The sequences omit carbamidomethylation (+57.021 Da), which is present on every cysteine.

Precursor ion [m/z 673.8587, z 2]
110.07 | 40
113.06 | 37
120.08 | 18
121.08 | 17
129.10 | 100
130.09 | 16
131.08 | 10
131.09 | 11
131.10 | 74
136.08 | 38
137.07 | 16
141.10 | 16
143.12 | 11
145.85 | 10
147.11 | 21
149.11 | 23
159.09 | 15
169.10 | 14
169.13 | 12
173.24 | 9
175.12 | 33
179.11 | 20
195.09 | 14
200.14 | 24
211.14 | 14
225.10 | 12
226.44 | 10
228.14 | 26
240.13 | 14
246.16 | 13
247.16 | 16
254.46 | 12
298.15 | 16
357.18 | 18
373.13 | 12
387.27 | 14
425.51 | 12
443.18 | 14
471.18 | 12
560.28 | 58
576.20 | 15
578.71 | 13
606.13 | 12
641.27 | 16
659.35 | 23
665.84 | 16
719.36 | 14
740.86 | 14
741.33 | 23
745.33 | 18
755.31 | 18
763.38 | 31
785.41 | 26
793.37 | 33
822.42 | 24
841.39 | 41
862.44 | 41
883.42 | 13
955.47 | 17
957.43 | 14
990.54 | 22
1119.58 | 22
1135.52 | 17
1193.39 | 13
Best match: NLEKVCTDLVR (confident)
Molecular formula: C56H99N17O19S
Theoretical neutral mass: 1345.7024 Da
Precursor error: +0.3 ppm
Matched intensity: 17%
Measured neutral mass: 1345.703 Da
Peaks accounted for:
110.07 | 40 n/a
113.06 | 37 n/a
120.08 | 18 n/a
121.08 | 17 n/a
129.10 | 100 n/a
130.09 | 16 n/a
131.08 | 10 n/a
131.09 | 11 n/a
131.10 | 74 n/a
136.08 | 38 n/a
137.07 | 16 n/a
141.10 | 16 n/a
143.12 | 11 n/a
145.85 | 10 n/a
147.11 | 21 n/a
149.11 | 23 n/a
159.09 | 15 n/a
169.10 | 14 n/a
169.13 | 12 n/a
173.24 | 9 n/a
175.12 | 33 y1
179.11 | 20 n/a
195.09 | 14 n/a
200.14 | 24 a2
211.14 | 14 n/a
225.10 | 12 n/a
226.44 | 10 n/a
228.14 | 26 b2
240.13 | 14 n/a
246.16 | 13 n/a
247.16 | 16 n/a
254.46 | 12 n/a
298.15 | 16 n/a
357.18 | 18 b3
373.13 | 12 n/a
387.27 | 14 y3
425.51 | 12 n/a
443.18 | 14 n/a
471.18 | 12 n/a
560.28 | 58 n/a
576.20 | 15 n/a
578.71 | 13 n/a
606.13 | 12 n/a
641.27 | 16 n/a
659.35 | 23 n/a
665.84 | 16 n/a
719.36 | 14 n/a
740.86 | 14 n/a
741.33 | 23 n/a
745.33 | 18 n/a
755.31 | 18 n/a
763.38 | 31 y6
785.41 | 26 n/a
793.37 | 33 n/a
822.42 | 24 n/a
841.39 | 41 n/a
862.44 | 41 y7
883.42 | 13 n/a
955.47 | 17 n/a
957.43 | 14 n/a
990.54 | 22 y8
1119.58 | 22 y9
1135.52 | 17 n/a
1193.39 | 13 n/a

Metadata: The sample under study is from Arabidopsis thaliana. Aerial tissue urea extraction, streptavidin enrichment of biotinylproteins, SDS-PAGE in-gel trypsin digestion, streptavidin enrichment of biotinylpeptides, C18 nanoLC, Orbitrap Fusion Lumos, HCD, data-dependent acquisition. Experimental condition: material: aerial parts; treatment: wind 4 m/s for 5 min; genotype: MKK1-TurboID transgenic. The instrument in this experiment was Orbitrap Fusion Lumos.